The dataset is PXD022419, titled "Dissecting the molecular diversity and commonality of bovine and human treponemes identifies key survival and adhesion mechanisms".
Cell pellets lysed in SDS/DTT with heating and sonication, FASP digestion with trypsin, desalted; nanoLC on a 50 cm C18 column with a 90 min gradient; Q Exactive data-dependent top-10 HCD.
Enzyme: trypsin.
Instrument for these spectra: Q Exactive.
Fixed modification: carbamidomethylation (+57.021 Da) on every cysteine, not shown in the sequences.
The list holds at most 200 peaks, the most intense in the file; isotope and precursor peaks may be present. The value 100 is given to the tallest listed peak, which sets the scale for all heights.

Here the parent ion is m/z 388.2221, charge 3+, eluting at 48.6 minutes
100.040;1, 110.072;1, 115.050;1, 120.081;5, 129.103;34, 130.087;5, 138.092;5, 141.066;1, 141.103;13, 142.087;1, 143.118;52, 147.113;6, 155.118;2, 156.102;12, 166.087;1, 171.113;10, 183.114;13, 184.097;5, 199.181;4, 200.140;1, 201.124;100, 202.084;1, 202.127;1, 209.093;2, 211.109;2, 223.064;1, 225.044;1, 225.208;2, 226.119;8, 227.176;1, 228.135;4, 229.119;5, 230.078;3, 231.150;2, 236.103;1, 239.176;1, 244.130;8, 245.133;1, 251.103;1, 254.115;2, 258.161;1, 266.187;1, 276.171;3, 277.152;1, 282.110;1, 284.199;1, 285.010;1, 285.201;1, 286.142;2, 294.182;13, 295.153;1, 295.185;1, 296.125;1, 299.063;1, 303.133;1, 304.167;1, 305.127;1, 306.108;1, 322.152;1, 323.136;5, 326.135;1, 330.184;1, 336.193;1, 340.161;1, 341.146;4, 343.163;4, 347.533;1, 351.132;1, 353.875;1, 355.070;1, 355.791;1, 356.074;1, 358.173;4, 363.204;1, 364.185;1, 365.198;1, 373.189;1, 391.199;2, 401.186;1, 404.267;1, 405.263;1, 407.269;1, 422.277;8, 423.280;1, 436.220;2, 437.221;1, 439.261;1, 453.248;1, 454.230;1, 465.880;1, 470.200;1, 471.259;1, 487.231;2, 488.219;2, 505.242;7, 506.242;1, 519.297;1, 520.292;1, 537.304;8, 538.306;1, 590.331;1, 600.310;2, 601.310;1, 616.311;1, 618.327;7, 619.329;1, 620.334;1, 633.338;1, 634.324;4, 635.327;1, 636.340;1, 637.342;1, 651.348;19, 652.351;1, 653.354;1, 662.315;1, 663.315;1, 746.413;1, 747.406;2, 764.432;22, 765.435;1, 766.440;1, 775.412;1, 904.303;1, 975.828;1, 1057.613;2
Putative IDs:
1) DLGLLNDKFK | very strong, 99%
Modified residues: none; Monoisotopic mass: 1161.6394 Da; Precursor mass error: +4.4 ppm; Matched intensity: 73%; Bonds covered: 8 of 9; Neutral mass: 1161.644 Da
Ion assignments: 120.081 imm F; 129.103 y1-H2O; 130.087 y1-NH3; 143.118 internal-LG-CO; 147.113 y1; 171.113 internal-LG; 199.181 internal-LL-CO; 200.140 internal-LN-CO; 201.124 a2; 202.084 internal-ND-CO; 202.127 a2+i; 211.109 b2-H2O; 227.176 internal-LL; 228.135 internal-LN; 229.119 b2; 230.078 internal-ND; 244.130 internal-DK; 245.133 internal-DK+i; 276.171 y2-H2O; 277.152 y2-NH3; 284.199 internal-LGL; 285.201 internal-LGL+i; 286.142 b3; 294.182 y2; 295.185 y2+i; 343.163 internal-LND; 358.173 internal-NDK; 391.199 internal-DKF; 404.267 y3-H2O; 422.277 y3; 423.280 y3+i; 439.261 y7^2; 471.259 internal-LNDK; 505.242 internal-NDKF; 506.242 internal-NDKF+i; 519.297 y4-H2O; 537.304 y4; 538.306 y4+i; 633.338 y5-H2O; 634.324 y5-NH3; 635.327 y5-NH3+i; 651.348 y5; 652.351 y5+i; 653.354 y5+2i; 747.406 y6-NH3; 764.432 y6; 765.435 y6+i; 766.440 y6+2i